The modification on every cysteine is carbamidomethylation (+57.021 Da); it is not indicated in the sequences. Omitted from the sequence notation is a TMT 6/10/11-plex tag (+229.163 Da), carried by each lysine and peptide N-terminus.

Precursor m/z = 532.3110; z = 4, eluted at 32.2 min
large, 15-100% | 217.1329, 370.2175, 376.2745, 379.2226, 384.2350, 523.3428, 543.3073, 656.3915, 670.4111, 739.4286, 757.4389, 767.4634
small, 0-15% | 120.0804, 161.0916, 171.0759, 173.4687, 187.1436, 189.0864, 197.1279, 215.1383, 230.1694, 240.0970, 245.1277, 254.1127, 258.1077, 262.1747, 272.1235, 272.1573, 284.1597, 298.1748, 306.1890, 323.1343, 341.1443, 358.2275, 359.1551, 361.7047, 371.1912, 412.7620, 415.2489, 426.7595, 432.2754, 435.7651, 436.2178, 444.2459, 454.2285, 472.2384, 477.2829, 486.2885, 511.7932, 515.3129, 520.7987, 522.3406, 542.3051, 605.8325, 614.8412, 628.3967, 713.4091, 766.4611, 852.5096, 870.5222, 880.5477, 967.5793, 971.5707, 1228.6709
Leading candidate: QGQITITSTSLPFFK
Certainty: 99%
Modifications: only the fixed ones; Share of listed intensity explained: 76%; Bonds covered: 13 of 14; From protein: Glucoamylase (CTHT_0020730, G0S3E5); Residues: 402-416; Residues the ladder does not order: S8-T9
Peak labels: F immonium (120.08); internal-TS-28 (161.09); internal-TS-18 (171.08); internal-IT-28 (187.14); internal-TS (189.09); internal-IT-18 (197.13); internal-IT (215.14); internal-PF-28 (217.13); cleaved tag (230.17); internal-PF (245.13); y2^2+ (262.17); internal-SLP (298.17); b1 (358.23); y1 (376.27); y4^2+ (384.24); b2 (415.25); a3 (515.31); y2 (523.34); b3 (543.31); a4 (628.40); b4 (656.39); y3 (670.41); b5-18 (739.43); b5 (757.44); y4 (767.46); b6-18 (852.51); b6 (870.52); y5 (880.55); y6 (967.58); b7 (971.57); b10-18 (1228.67)

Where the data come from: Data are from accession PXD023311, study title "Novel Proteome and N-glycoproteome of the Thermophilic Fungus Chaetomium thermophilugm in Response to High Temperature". Sample: Thermochaetoides thermophila. Sample details: strain: CGMCC 3.17990; material: mycelium; medium: CCM medium; time: 3 days growth; temperature: 30, 50 and 55 °C mixed in one TMT set; fraction: 13. The sample was digested using trypsin. The spectra come from Q Exactive Plus, and fragmentation was by HCD.